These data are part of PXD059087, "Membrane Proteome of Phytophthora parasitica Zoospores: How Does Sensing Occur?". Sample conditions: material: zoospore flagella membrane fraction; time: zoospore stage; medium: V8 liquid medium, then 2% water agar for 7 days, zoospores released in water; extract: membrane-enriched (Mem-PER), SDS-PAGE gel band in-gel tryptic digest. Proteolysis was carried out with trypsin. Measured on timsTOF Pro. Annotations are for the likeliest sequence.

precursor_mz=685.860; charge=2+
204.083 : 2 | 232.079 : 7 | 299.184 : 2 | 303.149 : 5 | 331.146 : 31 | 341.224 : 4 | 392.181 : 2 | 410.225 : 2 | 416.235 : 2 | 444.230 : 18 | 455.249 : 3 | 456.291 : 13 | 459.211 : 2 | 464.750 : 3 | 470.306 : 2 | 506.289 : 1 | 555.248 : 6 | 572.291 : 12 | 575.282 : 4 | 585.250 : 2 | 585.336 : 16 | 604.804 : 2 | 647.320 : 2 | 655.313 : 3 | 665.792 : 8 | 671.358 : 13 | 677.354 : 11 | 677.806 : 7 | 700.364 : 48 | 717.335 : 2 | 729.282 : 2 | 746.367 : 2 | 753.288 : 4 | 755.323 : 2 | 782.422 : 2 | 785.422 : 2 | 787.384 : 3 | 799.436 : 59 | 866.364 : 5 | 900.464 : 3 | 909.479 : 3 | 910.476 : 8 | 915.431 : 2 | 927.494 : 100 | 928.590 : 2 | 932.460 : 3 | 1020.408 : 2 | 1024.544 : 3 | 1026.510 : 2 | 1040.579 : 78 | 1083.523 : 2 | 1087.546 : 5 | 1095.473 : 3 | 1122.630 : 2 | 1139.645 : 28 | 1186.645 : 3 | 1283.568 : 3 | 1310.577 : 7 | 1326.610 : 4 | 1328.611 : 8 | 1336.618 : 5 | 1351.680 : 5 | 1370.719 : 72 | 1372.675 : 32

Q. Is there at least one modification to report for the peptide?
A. Yes, list carbamidomethylation on C1.

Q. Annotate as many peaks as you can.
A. {"y4+": 456.29, "y5+ +E": 585.34, "y6+ +D": 700.36, "y7+ +V": 799.44, "y8+ +Q": 927.49, "y9+ +I": 1040.58, "y10+ +V": 1139.65, "b2+ +C(+57.02)A": 232.08, "b3+ +V": 331.15, "b4+ +I": 444.23, "b5+ +Q": 572.29, "b6+ +V": 671.36, "b8+ +DE": 915.43, "b10+ +PA": 1083.52, "y8-H2O+": 909.48, "y8-NH3+": 910.48, "y8-H2O++": 455.25, "y10-NH3+": 1122.63, "a2+": 204.08, "a3+": 303.15, "a4+": 416.24, "precursor-NH3++": 677.35, "precursor+": 1370.72}

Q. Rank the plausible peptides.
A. C(+57.02)AVIQVDEPALR, probability 99%

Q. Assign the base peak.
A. The ion y8+ accounts for m/z 927.494: the last 8 residues (QVDEPALR), charge 1+.